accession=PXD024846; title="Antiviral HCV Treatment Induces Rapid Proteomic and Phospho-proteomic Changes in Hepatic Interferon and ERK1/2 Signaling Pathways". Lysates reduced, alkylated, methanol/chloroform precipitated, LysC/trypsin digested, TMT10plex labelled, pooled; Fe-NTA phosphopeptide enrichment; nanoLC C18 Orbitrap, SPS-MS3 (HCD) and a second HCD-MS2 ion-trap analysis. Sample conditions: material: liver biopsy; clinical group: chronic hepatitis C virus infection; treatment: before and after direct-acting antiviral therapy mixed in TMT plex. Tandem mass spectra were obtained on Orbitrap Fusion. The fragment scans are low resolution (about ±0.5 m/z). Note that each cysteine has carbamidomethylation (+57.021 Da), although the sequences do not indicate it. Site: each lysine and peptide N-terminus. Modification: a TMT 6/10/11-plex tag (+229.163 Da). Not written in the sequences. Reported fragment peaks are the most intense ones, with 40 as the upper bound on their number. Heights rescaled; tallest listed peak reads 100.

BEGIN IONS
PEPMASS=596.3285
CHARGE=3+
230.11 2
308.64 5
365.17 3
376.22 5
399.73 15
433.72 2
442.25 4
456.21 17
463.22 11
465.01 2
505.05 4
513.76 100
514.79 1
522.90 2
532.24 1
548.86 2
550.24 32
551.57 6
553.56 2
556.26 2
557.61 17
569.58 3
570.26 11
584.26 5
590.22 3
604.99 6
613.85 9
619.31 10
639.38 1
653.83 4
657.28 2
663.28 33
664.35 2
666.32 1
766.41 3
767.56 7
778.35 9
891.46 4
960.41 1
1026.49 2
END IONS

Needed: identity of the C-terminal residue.
Lysine [K].

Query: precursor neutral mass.
Take the m/z, subtract 1.00728, multiply what remains by 3, and you get 1785.964 Da.

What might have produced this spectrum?
RTELS[+79.9663]IDISSK
Est. probability: 0.99

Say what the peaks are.
308.64 → b3++
365.17 → b4++
376.22 → y1+
399.73 → b5-H3PO4++
456.21 → b6-H3PO4++
463.22 → y2+
505.05 → b6++
513.76 → b7-H3PO4++
550.24 → y3+
570.26 → b8-H3PO4++
590.22 → prec-H2O+++
613.85 → b9-H3PO4++
619.31 → b8++
653.83 → b9-H2O++
663.28 → y4+
664.35 → y4+ isotope
778.35 → y5+
891.46 → y6+
960.41 → y7-H3PO4+
1026.49 → b7-H3PO4+

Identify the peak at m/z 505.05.
The identity of the m/z 505.05 peak is b6++: the first 6 residues (RTELSI), charge 2+.